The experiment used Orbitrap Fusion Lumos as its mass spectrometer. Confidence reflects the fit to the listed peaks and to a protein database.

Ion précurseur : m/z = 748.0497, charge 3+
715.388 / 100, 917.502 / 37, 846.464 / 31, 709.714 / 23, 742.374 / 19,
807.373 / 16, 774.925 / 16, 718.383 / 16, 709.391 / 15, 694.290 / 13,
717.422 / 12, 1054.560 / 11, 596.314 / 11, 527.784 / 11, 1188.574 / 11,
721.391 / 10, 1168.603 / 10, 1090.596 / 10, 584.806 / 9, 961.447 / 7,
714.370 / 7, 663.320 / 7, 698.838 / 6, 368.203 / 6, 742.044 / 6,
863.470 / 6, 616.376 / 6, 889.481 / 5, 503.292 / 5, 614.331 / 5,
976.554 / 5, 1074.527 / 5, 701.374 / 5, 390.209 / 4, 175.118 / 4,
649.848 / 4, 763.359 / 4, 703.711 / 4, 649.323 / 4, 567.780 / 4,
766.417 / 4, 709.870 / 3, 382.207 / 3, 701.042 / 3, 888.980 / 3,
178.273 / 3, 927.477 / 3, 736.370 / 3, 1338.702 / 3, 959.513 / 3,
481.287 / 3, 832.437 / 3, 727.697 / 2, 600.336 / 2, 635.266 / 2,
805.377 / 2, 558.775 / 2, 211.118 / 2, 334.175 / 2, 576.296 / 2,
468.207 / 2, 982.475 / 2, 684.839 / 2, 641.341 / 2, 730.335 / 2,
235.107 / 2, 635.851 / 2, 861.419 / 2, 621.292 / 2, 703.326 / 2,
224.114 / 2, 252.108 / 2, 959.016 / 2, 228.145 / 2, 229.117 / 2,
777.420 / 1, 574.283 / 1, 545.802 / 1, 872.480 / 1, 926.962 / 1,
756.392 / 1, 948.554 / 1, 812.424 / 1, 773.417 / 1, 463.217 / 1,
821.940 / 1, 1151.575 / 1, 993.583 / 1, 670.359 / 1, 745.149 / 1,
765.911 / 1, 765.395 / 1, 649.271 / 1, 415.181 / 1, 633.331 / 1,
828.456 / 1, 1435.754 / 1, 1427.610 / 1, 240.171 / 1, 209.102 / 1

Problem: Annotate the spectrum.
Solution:
m/z 175.118: y1 +R
m/z 390.209: y3 +SQ
m/z 503.292: y4 +L
m/z 616.376: y5 +L
m/z 717.422: y6 +T
m/z 846.464: y7 +E
m/z 917.502: y8 +A
m/z 1054.560: y9 +H
m/z 527.784: y9++
m/z 1168.603: y10 +N
m/z 584.806: y10++
m/z 641.341: y11++ +I
m/z 1338.702: y12 +G
m/z 1435.754: y13 +P
m/z 718.383: y13++
m/z 774.925: y14++ +L
m/z 832.437: y15++ +D
m/z 888.980: y16++ +L
m/z 228.145: b2 +AR
m/z 694.290: b6
m/z 807.373: b7 +L
m/z 961.447: b9 +PG
m/z 1074.527: b10 +I
m/z 1188.574: b11 +N
m/z 663.320: b12++ +H
m/z 698.838: b13++ +A
m/z 763.359: b14++ +E
m/z 926.962: b17++ +TLL
m/z 828.456: y7-H2O
m/z 1151.575: y10-NH3
m/z 576.296: y10-NH3++
m/z 709.870: y13-NH3++
m/z 766.417: y14-NH3++
m/z 959.016: y18-H3PO4++
m/z 211.118: b2-NH3
m/z 368.203: b4-H3PO4
m/z 481.287: b5-H3PO4
m/z 596.314: b6-H3PO4
m/z 709.391: b7-H3PO4
m/z 863.470: b9-H3PO4
m/z 976.554: b10-H3PO4
m/z 1090.596: b11-H3PO4
m/z 545.802: b11-H3PO4++
m/z 614.331: b12-H3PO4++
m/z 649.848: b13-H3PO4++
m/z 714.370: b14-H3PO4++
m/z 805.377: b15-NH3++
m/z 861.419: b16-H2O++
m/z 715.388: p-H3PO4+++
m/z 742.044: p-H2O+++
m/z 742.374: p-NH3+++
m/z 209.102: int. HA
m/z 224.114: int. NH-CO
m/z 229.117: int. LD
m/z 252.108: int. NH
m/z 382.207: int. PGIN
m/z 889.481: y16++ isotope
m/z 927.477: b17++ isotope
m/z 959.513: y18-H3PO4++ isotope

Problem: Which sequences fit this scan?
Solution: ARAS[Phospho]LDLPGINHAETLLSQR
Confidence: very high

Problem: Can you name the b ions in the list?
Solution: b2, b6, b7, b9, b10, b11, b12, b13, b14 and b17.

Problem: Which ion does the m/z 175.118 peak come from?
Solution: The ion y1 gives the peak at m/z 175.118; it corresponds to the last residue (R), charge 1+.

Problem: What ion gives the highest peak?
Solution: Peak m/z 715.388 -> p-H3PO4+++: the whole peptide after loss of phosphoric acid.